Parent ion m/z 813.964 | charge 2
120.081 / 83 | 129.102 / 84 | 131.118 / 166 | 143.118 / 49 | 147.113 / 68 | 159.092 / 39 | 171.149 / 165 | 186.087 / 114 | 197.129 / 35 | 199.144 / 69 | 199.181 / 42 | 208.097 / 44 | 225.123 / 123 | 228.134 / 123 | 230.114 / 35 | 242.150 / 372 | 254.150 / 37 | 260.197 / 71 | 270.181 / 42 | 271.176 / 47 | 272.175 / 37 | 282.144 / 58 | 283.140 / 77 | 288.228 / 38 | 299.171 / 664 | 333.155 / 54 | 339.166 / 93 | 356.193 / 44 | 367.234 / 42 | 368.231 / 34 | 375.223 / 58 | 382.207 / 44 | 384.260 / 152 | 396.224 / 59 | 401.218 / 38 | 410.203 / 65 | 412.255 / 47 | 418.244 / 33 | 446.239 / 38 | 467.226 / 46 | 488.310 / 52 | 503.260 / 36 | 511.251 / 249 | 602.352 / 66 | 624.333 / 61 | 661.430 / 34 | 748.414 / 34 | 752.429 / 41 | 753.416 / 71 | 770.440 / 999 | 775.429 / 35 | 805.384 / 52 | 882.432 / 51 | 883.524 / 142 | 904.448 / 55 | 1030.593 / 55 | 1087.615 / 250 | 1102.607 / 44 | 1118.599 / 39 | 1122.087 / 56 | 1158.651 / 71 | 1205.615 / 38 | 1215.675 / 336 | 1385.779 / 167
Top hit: unidentified

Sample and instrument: Proteins were digested with trypsin. The instrument in this experiment was Q Exactive HF; ions were fragmented by HCD.